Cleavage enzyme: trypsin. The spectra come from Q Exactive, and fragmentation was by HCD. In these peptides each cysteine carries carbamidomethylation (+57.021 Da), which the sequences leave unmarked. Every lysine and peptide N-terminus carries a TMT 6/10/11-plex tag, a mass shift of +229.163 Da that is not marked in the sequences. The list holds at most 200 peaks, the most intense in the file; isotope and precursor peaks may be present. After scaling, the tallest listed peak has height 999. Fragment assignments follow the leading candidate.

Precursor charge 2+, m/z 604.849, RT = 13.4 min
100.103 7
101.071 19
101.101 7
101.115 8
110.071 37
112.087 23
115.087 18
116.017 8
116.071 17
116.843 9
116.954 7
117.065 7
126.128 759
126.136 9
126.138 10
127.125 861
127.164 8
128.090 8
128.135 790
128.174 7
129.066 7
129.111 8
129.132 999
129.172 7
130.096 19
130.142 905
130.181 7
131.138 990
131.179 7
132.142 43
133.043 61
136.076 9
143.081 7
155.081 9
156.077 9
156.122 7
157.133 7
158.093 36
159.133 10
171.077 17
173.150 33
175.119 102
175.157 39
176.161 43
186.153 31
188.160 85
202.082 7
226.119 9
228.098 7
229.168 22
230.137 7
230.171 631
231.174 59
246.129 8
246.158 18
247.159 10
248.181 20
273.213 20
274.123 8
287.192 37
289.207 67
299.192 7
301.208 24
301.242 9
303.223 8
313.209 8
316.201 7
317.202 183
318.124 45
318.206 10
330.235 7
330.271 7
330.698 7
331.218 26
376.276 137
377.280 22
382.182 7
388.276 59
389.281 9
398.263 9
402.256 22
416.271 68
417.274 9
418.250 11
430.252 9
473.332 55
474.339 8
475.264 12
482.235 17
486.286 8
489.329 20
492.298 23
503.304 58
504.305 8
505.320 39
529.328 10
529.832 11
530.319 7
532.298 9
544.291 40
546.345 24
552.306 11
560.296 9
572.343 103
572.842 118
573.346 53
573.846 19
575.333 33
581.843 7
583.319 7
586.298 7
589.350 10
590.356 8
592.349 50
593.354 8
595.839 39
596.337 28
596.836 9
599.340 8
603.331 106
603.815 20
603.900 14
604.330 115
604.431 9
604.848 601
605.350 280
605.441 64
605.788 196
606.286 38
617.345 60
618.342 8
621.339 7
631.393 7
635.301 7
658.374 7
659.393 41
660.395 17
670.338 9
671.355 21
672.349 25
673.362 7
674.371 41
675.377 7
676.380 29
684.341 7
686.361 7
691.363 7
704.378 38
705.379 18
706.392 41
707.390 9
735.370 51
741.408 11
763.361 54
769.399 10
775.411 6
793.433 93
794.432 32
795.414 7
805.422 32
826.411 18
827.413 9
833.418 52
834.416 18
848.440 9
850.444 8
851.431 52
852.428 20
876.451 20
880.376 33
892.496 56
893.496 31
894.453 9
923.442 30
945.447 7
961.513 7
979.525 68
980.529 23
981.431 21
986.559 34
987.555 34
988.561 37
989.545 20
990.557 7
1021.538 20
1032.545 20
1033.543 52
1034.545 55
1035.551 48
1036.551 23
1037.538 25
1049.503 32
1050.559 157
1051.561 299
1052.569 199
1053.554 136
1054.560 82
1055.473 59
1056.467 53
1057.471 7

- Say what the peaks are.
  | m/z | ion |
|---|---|
| 126.13 | reporter |
| 126.14 | reporter |
| 127.13 | reporter |
| 128.14 | reporter |
| 129.13 | reporter |
| 130.14 | reporter |
| 131.14 | reporter |
| 132.14 | reporter M+1 |
| 230.17 | tag ion |
| 231.17 | tag ion M+1 |
| 289.21 | a1+ |
| 317.20 | b1+ |
| 318.21 | b1+ M+1 |
| 376.28 | y1+ |
| 377.28 | y1+ M+1 |
| 388.28 | a2+ |
| 389.28 | a2+ M+1 |
| 398.26 | b2-H2O+ |
| 416.27 | b2+ |
| 417.27 | b2+ M+1 |
| 503.30 | b3+ |
| 504.31 | b3+ M+1 |
| 575.33 | y3-NH3+ |
| 589.35 | a4+ |
| 590.36 | a4+ M+1 |
| 592.35 | y3+ |
| 593.35 | y3+ M+1 |
| 595.84 | prec-H2O++ |
| 596.34 | prec-H2O++ M+1 |
| 596.84 | prec-H2O++ M+2 |
| 599.34 | b4-H2O+ |
| 604.85 | prec++ |
| 605.35 | prec++ M+1 |
| 617.35 | b4+ |
| 706.39 | y4+ |
| 707.39 | y4+ M+1 |
| 775.41 | y5-H2O+ |
| 793.43 | y5+ |
| 794.43 | y5+ M+1 |
| 805.42 | a6+ |
| 833.42 | b6+ |
| 834.42 | b6+ M+1 |
| 892.50 | y6+ |
| 893.50 | y6+ M+1 |

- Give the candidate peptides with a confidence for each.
  SVSNTDK (95%)
Likely interfering peptide: TSGQCLCR [z=2] - y1+ 175.12, b2+ 418.25, b4+ 603.33, b5+ 763.36, b6+ 876.45, y7+ 880.38